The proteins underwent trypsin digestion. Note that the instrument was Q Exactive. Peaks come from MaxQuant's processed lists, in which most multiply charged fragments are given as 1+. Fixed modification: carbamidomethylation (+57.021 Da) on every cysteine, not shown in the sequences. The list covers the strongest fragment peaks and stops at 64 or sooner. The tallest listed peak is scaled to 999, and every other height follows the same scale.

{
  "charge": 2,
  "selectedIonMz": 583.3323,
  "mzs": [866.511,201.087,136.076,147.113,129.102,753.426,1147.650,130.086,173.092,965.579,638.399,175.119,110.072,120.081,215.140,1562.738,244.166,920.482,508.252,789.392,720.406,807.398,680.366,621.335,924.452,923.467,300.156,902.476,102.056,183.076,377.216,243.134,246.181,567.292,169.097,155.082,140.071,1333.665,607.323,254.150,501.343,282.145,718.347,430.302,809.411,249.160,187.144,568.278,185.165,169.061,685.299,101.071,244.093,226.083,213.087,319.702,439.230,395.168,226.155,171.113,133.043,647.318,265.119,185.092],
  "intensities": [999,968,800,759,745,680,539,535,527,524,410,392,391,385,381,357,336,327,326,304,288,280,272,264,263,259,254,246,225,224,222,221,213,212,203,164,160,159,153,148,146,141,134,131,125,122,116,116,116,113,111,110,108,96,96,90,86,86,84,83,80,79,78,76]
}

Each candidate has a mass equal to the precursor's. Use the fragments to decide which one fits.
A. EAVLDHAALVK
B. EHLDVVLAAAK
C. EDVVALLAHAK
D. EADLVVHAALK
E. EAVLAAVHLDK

Answer: A (EAVLDHAALVK). Ion types: b and y; matched: 14 for A, 1 for B, 1 for C, 5 for D and 7 for E.

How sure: 0.99
Ion assignments: {"147.113": "y1", "246.181": "y2", "430.302": "y4", "501.343": "y5", "638.399": "y6", "319.702": "y6++", "753.426": "y7", "377.216": "y7++", "866.511": "y8", "965.579": "y9", "201.087": "b2", "300.156": "b3", "807.398": "b8", "920.482": "b9", "129.102": "y1-H2O", "130.086": "y1-NH3", "183.076": "b2-H2O", "282.145": "b3-H2O", "647.318": "b6-H2O", "718.347": "b7-H2O", "789.392": "b8-H2O", "902.476": "b9-H2O", "102.056": "a1", "173.092": "a2", "171.113": "internal AV", "395.168": "internal DHAA", "110.072": "immonium H"}